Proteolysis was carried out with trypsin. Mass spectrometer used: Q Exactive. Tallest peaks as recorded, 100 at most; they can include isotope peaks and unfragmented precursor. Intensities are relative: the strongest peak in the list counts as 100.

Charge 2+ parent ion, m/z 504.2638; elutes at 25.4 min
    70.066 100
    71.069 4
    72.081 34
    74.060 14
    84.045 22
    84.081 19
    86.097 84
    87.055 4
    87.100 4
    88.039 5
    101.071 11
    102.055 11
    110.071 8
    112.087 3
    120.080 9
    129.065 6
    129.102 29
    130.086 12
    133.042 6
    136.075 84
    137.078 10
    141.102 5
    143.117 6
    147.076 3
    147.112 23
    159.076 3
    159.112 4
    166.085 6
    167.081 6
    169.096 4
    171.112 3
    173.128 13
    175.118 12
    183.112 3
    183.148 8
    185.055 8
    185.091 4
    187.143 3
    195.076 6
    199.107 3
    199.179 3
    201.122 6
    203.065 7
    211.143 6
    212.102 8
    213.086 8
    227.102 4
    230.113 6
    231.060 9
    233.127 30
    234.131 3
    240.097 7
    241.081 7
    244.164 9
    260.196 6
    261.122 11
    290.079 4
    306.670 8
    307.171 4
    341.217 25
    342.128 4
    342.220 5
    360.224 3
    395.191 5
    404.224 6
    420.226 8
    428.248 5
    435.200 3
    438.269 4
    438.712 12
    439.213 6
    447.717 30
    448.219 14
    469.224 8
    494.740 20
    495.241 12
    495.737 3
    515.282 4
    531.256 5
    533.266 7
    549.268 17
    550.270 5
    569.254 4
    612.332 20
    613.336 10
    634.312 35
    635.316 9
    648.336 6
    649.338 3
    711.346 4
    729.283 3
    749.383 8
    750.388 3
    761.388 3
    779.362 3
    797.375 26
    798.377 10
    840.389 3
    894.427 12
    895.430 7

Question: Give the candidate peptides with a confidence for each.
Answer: IPYTETQR
ID confidence: firm, 99%

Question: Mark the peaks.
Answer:
70.066  P immonium
71.069  P immonium isotope
74.060  T immonium
84.045  E-18 immonium
86.097  L/I immonium
87.100  L/I immonium isotope
101.071  Q immonium
102.055  E immonium
112.087  R-17 immonium
136.075  Y immonium
137.078  Y immonium isotope
175.118  y1
183.148  a2
211.143  b2
212.102  int. TQ-18
230.113  int. TQ
233.127  int. PY-28
234.131  int. PY-28 isotope
261.122  int. PY
404.224  y3
438.712  y7-18^2
439.213  y7-18^2 isotope
447.717  y7^2
448.219  y7^2 isotope
533.266  y4
634.312  y5
635.316  y5 isotope
779.362  y6-18
797.375  y6
798.377  y6 isotope
894.427  y7
895.430  y7 isotope
Probably co-isolated: DDYPSSPPK/2 at m/z 503.23, with y1 147.112, b2 231.060, y2 244.164, y3 341.217, y4 428.248, y5 515.282, y6 612.332